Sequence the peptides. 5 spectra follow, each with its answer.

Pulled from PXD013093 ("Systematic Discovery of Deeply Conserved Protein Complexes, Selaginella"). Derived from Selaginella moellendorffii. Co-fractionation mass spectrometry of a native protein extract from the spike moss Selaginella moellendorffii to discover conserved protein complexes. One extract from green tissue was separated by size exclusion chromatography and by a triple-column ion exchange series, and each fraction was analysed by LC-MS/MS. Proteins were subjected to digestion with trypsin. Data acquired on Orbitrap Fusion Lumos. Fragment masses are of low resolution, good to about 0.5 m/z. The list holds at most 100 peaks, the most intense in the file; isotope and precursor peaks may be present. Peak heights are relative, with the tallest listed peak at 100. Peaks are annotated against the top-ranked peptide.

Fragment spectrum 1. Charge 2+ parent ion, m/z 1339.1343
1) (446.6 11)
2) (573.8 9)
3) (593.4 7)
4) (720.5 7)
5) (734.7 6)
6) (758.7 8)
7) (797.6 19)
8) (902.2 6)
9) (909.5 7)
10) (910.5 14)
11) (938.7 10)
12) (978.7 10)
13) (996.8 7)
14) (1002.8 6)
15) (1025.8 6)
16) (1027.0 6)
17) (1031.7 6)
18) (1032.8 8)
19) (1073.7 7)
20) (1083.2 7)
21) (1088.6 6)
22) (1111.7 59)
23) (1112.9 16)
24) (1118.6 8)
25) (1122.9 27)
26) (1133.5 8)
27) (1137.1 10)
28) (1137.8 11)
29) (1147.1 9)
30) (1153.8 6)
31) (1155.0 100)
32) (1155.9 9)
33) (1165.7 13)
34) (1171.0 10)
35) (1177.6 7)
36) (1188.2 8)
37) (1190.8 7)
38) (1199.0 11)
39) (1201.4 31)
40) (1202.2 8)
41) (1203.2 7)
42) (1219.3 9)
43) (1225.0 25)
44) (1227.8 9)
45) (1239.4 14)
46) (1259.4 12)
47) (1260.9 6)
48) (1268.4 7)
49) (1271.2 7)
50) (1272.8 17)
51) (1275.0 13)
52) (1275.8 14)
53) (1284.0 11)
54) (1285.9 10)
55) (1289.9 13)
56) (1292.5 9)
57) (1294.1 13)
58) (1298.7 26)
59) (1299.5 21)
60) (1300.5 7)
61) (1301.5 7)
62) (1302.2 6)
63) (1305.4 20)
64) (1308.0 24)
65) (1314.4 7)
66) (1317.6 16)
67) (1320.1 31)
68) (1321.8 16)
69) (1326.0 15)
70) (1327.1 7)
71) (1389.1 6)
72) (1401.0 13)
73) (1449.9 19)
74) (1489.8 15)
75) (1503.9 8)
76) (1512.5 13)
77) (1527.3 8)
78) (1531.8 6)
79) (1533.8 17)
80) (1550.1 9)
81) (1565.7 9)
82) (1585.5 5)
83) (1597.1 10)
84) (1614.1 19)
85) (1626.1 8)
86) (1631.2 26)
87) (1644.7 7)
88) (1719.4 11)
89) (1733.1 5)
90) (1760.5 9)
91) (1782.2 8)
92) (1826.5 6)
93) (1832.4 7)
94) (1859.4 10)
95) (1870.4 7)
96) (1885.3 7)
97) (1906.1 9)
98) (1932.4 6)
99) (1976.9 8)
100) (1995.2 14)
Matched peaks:
446.6	y4
593.4	y5
797.6	y7
910.5	y8
1111.7	y10
1112.9	y10 13C
1155.0	y21(2+)
1225.0	y11
1308.0	y12-H2O
1326.0	y12
1327.1	y12 13C
1614.1	y15-NH3
1626.1	a15
1631.2	y15
1995.2	y18
Proposed sequence: QLQPSEYNSGTFTLSNLGM[Oxidation]FGVDR, 90%

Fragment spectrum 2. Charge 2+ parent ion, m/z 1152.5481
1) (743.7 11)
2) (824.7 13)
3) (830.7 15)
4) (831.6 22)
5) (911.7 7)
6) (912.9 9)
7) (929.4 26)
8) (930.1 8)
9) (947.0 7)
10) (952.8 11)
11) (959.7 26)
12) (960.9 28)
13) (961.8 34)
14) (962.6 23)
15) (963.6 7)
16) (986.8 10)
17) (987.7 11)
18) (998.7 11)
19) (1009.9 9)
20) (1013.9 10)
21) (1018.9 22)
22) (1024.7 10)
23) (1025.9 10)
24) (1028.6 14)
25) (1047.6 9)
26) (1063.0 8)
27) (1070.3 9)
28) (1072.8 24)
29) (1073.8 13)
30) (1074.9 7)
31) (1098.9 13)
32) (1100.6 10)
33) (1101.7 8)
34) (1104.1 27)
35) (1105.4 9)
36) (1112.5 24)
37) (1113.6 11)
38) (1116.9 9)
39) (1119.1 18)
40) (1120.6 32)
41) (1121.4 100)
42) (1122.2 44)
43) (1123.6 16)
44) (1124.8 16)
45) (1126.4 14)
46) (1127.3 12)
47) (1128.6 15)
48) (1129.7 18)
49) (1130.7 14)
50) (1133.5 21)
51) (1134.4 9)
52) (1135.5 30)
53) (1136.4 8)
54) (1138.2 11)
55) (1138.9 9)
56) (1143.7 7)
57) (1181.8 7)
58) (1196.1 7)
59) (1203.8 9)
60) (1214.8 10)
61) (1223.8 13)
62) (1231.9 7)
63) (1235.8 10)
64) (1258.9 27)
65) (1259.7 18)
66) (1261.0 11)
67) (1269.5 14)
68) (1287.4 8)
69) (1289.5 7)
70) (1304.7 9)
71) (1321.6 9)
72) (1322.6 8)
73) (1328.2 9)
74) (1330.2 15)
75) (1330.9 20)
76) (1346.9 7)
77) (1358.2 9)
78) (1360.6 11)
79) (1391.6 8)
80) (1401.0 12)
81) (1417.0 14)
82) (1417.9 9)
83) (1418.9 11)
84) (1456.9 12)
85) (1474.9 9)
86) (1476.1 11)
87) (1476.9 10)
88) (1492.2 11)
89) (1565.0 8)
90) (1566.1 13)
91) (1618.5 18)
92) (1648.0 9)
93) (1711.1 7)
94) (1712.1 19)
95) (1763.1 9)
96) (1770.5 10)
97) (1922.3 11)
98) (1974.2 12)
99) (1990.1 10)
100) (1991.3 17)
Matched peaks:
743.7	y8
830.7	y9
912.9	y18(2+)
959.7	y10
1028.6	b10-H2O
1072.8	y11
1073.8	y11 13C
1143.7	parent-H2O(2+)
1214.8	b12-H2O
1258.9	y13
1259.7	y13 13C
1417.0	y15
1417.9	y15 13C
1456.9	b14-H2O
1474.9	b14
1711.1	y17
1990.1	b20
Proposed sequence: LGVNPIM[Oxidation]M[Oxidation]SAGELESGNAGEPAK, 90%

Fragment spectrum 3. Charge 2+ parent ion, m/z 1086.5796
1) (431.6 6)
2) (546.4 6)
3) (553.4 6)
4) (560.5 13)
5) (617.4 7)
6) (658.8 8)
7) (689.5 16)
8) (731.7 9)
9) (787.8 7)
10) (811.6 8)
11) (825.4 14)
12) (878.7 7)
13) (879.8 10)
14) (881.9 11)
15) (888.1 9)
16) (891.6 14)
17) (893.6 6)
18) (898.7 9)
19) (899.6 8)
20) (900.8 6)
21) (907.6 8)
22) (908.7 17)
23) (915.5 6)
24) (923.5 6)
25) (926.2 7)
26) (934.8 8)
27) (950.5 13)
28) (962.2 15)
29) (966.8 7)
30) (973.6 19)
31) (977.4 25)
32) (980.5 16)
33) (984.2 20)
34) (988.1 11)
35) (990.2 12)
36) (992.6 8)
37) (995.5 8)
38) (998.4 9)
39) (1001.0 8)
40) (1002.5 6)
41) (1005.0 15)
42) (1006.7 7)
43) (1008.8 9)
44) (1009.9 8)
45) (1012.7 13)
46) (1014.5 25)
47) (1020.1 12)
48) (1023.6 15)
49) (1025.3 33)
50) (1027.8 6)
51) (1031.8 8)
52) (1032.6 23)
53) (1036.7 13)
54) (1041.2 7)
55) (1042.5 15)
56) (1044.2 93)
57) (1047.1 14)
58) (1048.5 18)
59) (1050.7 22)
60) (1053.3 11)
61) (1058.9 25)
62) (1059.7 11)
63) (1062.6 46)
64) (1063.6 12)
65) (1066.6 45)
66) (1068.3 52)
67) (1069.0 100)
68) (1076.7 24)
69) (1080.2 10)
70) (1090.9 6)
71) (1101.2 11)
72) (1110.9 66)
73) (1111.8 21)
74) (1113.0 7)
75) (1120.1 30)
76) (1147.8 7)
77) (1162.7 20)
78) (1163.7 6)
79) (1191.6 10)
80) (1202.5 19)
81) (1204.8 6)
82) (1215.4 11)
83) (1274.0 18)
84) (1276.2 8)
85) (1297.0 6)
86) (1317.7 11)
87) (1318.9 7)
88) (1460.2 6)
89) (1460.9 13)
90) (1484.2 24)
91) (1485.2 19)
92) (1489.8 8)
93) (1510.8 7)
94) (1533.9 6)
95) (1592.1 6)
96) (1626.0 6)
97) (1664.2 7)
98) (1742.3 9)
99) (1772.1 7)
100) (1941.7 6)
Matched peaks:
431.6	b4
560.5	b5
617.4	y5
689.5	b6
1062.6	b9
1063.6	b9 13C
1110.9	y10
1111.8	y10 13C
1274.0	y11
1484.2	y13
1485.2	y13 13C
1742.3	y15
Proposed sequence: [Acetyl]-AAM[Oxidation]VEEPLYPIAVLIDELK, 90%

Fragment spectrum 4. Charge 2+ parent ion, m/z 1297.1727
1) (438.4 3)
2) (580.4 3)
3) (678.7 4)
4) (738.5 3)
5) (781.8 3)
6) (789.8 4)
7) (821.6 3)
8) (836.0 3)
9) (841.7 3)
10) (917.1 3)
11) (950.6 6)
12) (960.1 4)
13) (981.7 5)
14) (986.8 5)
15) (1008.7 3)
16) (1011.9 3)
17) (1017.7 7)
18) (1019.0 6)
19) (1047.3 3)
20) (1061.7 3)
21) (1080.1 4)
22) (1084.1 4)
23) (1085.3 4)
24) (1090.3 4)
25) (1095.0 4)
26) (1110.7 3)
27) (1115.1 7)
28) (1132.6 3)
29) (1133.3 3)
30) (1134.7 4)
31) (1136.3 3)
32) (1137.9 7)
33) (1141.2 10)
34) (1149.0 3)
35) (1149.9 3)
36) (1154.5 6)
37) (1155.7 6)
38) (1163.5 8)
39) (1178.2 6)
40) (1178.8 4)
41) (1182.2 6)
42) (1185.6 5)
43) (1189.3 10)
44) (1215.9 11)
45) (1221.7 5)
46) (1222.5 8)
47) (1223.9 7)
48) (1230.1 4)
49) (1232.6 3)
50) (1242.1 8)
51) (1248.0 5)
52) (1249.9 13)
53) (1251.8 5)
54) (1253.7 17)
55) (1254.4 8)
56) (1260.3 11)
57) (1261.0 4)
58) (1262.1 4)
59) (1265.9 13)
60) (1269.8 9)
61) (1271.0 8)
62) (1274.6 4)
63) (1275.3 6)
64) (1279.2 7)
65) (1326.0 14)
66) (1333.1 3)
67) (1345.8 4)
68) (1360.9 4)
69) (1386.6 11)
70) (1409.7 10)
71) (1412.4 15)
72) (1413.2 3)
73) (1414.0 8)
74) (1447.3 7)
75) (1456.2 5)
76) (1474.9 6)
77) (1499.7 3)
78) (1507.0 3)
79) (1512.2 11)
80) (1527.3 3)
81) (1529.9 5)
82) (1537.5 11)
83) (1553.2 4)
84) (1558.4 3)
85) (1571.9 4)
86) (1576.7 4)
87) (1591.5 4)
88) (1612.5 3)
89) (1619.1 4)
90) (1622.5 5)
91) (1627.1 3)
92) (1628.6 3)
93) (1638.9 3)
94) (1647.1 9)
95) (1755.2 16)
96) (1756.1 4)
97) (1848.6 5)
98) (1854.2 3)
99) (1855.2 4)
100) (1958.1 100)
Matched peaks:
950.6	y10
1178.8	y12
1326.0	y13
1512.2	y15
1755.2	y18
1756.1	y18 13C
1854.2	y19
1855.2	y19 13C
Proposed sequence: AVAVLAGTGVSGVVSFVEDGEGTTVSGK, 90%

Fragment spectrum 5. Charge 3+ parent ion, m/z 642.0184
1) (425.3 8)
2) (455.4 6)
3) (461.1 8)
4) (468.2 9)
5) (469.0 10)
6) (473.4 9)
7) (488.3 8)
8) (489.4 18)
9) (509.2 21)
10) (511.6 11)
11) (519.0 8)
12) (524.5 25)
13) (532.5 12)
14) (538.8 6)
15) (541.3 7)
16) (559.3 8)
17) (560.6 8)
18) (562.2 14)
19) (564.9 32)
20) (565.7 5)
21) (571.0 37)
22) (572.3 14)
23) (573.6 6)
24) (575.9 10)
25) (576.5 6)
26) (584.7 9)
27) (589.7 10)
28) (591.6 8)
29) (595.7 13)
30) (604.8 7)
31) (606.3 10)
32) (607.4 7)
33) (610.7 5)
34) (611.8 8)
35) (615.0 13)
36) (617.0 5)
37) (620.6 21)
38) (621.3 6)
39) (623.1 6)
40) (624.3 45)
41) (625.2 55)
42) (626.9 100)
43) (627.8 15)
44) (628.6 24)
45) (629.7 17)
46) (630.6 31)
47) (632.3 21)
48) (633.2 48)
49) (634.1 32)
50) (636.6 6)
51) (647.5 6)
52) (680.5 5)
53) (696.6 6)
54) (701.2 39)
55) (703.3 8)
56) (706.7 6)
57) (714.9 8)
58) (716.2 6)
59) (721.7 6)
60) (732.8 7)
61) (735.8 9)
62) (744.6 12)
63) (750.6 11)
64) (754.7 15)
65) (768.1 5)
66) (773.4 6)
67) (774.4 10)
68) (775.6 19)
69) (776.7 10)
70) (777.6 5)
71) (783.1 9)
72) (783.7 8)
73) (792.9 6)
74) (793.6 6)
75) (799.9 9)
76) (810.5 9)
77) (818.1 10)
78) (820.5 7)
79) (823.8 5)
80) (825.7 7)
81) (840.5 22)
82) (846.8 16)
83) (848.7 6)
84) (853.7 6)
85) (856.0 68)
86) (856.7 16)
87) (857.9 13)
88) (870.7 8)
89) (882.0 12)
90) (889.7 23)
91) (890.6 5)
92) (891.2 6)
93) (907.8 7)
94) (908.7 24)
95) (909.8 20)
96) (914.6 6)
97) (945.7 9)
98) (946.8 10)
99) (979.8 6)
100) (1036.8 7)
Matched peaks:
425.3	b4
473.4	y10(2+)
489.4	y5
509.2	y11(2+)
519.0	b11(2+)
524.5	b5
560.6	y6
615.0	y13(2+)
647.5	y7
696.6	b7
701.2	y15(2+)
750.6	y16(2+)
775.6	y8
776.7	y8 13C
783.1	b16(2+)
856.0	y18(2+)
889.7	b19(2+)
908.7	b9
945.7	y10
979.8	b10
1036.8	b11
Proposed sequence: VDPLVGDLVAGLQSAEGGVK, 99%